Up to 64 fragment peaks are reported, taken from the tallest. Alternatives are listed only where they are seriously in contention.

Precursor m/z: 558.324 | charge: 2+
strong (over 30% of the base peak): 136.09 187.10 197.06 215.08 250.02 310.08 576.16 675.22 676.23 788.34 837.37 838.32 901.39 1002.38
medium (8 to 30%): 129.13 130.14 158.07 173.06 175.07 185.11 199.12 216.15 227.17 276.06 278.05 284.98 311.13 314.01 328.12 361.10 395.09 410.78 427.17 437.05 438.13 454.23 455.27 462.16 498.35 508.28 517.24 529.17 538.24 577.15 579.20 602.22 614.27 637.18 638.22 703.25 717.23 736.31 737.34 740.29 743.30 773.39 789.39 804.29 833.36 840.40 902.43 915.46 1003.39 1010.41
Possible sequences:
- ITLIVNGETR, high, 99%
Mods: none
Elemental formula: C48H86N14O16
Calculated monoisotopic mass: 1114.6346 Da
Source protein: Thiamine biosynthesis protein ThiS (Tery_2584, Q111P3)
Residues: 5-14
Observed mass: 1114.633 Da
Peaks accounted for:
m/z 175.07: y1
m/z 187.10: a2
m/z 197.06: b2-H2O
m/z 215.08: b2
m/z 276.06: y2
m/z 310.08: b3-H2O
m/z 328.12: b3
m/z 462.16: y4
m/z 576.16: y5
m/z 577.15: y5 isotope
m/z 675.22: y6
m/z 676.23: y6 isotope
m/z 788.34: y7
m/z 789.39: y7 isotope
m/z 840.40: b8
m/z 901.39: y8
m/z 902.43: y8 isotope
m/z 1002.38: y9
m/z 1003.39: y9 isotope

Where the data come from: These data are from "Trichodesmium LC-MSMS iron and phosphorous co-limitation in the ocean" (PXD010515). The sample was obtained from Trichodesmium erythraeum IMS101. Sample conditions: strain: IMS101. For digestion, trypsin was used. Acquisition instrument: Orbitrap Fusion. Fragment masses are of low resolution, good to about 0.5 m/z.